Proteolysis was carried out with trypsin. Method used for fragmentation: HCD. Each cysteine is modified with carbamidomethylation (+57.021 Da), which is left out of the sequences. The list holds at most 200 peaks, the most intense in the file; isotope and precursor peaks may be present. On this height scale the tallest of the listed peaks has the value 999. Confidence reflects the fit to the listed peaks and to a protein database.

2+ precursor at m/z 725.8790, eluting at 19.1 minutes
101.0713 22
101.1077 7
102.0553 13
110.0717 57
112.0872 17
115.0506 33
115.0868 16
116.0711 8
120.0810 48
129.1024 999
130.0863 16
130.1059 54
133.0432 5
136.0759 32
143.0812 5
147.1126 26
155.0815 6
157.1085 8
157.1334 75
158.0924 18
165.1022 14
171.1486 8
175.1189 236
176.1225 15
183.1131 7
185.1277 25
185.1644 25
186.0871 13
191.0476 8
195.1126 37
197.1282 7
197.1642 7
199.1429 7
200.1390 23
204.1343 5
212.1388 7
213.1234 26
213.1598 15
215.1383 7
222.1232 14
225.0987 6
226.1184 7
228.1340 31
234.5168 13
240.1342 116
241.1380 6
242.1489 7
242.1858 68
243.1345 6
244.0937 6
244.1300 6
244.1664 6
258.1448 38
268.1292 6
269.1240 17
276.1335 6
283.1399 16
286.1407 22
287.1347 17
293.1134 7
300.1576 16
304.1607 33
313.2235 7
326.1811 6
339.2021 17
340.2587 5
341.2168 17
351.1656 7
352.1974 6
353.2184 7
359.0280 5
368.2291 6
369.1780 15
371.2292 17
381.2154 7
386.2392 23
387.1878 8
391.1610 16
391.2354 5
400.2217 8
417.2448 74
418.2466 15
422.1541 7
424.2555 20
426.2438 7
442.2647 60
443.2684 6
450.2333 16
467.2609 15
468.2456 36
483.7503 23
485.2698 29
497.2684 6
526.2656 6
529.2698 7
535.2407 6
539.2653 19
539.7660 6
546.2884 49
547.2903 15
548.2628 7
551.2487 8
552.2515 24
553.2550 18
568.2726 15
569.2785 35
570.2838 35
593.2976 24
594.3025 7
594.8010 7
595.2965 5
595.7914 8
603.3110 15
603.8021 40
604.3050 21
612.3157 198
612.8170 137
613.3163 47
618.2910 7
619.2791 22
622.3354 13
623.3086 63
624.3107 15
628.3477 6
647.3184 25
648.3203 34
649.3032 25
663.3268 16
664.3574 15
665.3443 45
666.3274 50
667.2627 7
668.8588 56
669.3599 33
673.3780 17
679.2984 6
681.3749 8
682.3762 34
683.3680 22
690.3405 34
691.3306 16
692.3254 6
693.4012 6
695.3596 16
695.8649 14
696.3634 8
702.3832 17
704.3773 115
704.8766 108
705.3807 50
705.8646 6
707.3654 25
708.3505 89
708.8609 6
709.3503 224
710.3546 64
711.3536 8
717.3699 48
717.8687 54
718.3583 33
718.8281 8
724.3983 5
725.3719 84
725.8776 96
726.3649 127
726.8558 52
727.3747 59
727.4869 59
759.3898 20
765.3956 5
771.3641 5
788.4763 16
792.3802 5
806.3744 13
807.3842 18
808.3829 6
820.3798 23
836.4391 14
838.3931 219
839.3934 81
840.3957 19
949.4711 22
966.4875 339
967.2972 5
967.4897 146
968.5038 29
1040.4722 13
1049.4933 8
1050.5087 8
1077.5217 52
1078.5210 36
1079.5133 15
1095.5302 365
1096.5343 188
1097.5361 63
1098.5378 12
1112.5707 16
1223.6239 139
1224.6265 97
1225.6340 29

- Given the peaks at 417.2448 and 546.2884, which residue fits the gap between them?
  The distance between the peaks is 129.0436, which fits the residue mass of glutamate (E), 129.0426.

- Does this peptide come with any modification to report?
  Yes. Modification entry: carbamylation on the N-terminus.

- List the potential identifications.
  [Carbamyl]-AIKEKEYEIER - 99%

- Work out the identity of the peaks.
  y1 +R = 175.1189 | y2 +E = 304.1607 | y3 +I = 417.2448 | y4 +E = 546.2884 | y5 +Y = 709.3503 | y6 +E = 838.3931 | y7 +K = 966.4875 | y7^2 = 483.7503 | y8 +E = 1095.5302 | y9 +K = 1223.6239 | y9^2 = 612.3157 | y10^2 +I = 668.8588 | b1 +[Carbamyl]-A = 115.0506 | b2 +I = 228.1340 | b4 +KE = 485.2698 | y1-H2O = 157.1085 | y1-NH3 = 158.0924 | y2-NH3 = 287.1347 | y3-NH3 = 400.2217 | y5-NH3 = 692.3254 | y6-H2O = 820.3798 | y8-H2O = 1077.5217 | y8-H2O^2 = 539.2653 | y9-H2O^2 = 603.3110 | y9-NH3^2 = 603.8021 | b3-NH3 = 339.2021 | b4-H2O = 467.2609 | b4-NH3 = 468.2456 | a2 = 200.1390 | precursor-NH3^2 = 717.3699 | precursor^2 = 725.8776 | internal EI-CO = 215.1383 | internal KE-H2O = 240.1342 | internal IK = 242.1858 | internal EI = 243.1345 | internal KE = 258.1448 | internal EY = 293.1134 | internal IKE-H2O = 353.2184 | internal KEK-H2O = 368.2291 | internal EKE-H2O = 369.1780 | internal IKE = 371.2292 | internal KEK = 386.2392 | internal EKE = 387.1878 | internal EYE = 422.1541 | internal EYEI = 535.2407 | imm(K) = 101.1077 | imm(E) = 102.0553 | imm(R-NH3) = 112.0872 | imm(Y) = 136.0759 | y1 M+1 = 176.1225 | internal KE-H2O M+1 = 241.1380 | y3 M+1 = 418.2466 | y8-H2O^2 M+1 = 539.7660 | y4 M+1 = 547.2903 | y9-NH3^2 M+1 = 604.3050 | y9^2 M+1 = 612.8170 | y9^2 M+2 = 613.3163 | y10^2 M+1 = 669.3599 | y5 M+1 = 710.3546 | y5 M+2 = 711.3536 | precursor-NH3^2 M+1 = 717.8687 | y6 M+1 = 839.3934 | y6 M+2 = 840.3957 | y7 M+1 = 967.4897 | y8-H2O M+1 = 1078.5210 | y8 M+1 = 1096.5343 | y8 M+2 = 1097.5361 | y8 M+3 = 1098.5378 | y9 M+1 = 1224.6265 | y9 M+2 = 1225.6340

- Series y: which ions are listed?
  y1, y2, y3, y4, y5, y6, y7, y8, y9 and y10.

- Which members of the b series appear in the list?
  b1, b2 and b4.